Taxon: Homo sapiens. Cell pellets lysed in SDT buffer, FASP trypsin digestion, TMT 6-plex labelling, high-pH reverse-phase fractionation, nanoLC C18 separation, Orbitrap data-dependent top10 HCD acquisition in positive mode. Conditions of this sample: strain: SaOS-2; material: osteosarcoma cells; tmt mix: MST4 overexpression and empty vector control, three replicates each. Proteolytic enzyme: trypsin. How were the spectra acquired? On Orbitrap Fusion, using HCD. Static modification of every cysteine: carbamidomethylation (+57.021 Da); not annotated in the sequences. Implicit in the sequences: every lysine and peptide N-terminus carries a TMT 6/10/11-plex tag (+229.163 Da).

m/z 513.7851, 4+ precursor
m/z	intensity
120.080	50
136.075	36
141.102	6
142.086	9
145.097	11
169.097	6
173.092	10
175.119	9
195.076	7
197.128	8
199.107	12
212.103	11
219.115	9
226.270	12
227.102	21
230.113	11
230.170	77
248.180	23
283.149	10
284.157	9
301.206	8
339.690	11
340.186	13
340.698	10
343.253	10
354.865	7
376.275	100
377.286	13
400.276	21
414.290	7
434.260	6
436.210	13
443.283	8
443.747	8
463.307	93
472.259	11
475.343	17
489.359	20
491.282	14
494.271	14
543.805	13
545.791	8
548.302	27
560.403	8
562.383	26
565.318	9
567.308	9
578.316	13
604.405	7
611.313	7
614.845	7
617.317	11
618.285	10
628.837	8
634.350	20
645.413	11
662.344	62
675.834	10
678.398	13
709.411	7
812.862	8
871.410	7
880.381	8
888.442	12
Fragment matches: 120.080: imm F | 230.170: whole tag | 340.186: internal-PEL | 376.275: y(1) | 434.260: b(2) | 463.307: y(2) | 491.282: b(3) | 548.302: b(4) | 634.350: a(5) | 645.413: y(4)-CH4SO | 662.344: b(5) | 709.411: y(4) | 871.410: b(7)-NH3 | 888.442: b(7)
Candidate: FGGGNPELLTQM(+15.99)VSK (prob. 0.99)
Modified residues: oxidation on M12
Molecular formula: C85[13C]8H152N20[15N]2O27S
Theoretical neutral mass: 2051.1127 Da
Precursor error: -0.7 ppm
Explained intensity: 47%
Bond coverage: 8 of 14
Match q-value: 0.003
Protein: Trifunctional enzyme subunit alpha, mitochondrial (HADHA, P40939)
Position in protein: 611-625
Protein's organism: Homo sapiens
Precursor neutral mass: 2051.111 Da